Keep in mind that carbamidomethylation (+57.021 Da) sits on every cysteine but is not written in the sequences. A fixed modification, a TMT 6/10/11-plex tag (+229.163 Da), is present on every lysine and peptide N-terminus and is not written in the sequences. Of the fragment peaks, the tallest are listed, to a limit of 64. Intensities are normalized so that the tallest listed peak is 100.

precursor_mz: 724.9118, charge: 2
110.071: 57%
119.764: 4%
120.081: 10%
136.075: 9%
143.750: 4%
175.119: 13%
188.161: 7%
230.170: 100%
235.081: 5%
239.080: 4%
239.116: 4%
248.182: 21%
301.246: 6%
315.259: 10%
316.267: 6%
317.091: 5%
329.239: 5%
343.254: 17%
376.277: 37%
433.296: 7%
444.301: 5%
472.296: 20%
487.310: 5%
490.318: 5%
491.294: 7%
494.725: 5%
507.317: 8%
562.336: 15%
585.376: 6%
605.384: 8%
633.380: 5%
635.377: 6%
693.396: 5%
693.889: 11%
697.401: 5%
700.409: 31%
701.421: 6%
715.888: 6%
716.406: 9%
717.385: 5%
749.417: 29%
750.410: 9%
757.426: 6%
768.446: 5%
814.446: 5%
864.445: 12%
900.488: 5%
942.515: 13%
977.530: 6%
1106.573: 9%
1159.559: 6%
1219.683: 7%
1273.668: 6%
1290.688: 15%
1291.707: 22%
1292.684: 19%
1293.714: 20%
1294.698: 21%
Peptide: LELDGGQMK 99%
Chemical formula: C57[13C]8H111N13[15N]2O19S
Monoisotopic mass: 1447.8110 Da
Mass error: -1.4 ppm
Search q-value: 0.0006
Measured neutral mass: 1447.809 Da
Assigned peaks:
110.071: 57% ?
119.764: 4% ?
120.081: 10% ?
136.075: 9% ?
143.750: 4% ?
175.119: 13% ?
188.161: 7% ?
230.170: 100% tag ion
235.081: 5% ?
239.080: 4% ?
239.116: 4% ?
248.182: 21% ?
301.246: 6% ?
315.259: 10% a1+
316.267: 6% ?
317.091: 5% ?
329.239: 5% ?
343.254: 17% b1+
376.277: 37% y1+
433.296: 7% ?
444.301: 5% a2+
472.296: 20% b2+
487.310: 5% ?
490.318: 5% ?
491.294: 7% ?
494.725: 5% ?
507.317: 8% y2+
562.336: 15% ?
585.376: 6% b3+
605.384: 8% ?
633.380: 5% ?
635.377: 6% y3+
693.396: 5% ?
693.889: 11% ?
697.401: 5% ?
700.409: 31% b4+
701.421: 6% ?
715.888: 6% ?
716.406: 9% precursor-NH3++
717.385: 5% ?
749.417: 29% y5+
750.410: 9% ?
757.426: 6% b5+
768.446: 5% ?
814.446: 5% b6+
864.445: 12% y6+
900.488: 5% ?
942.515: 13% b7+
977.530: 6% y7+
1106.573: 9% y8+
1159.559: 6% ?
1219.683: 7% ?
1273.668: 6% ?
1290.688: 15% ?
1291.707: 22% ?
1292.684: 19% ?
1293.714: 20% ?
1294.698: 21% ?

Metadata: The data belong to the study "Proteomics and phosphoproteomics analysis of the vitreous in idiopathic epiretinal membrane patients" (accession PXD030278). The sample derives from Homo sapiens. Recorded for this sample: material: vitreous humor. The protease used was trypsin. Spectra were recorded on Orbitrap Exploris 480 using HCD fragmentation.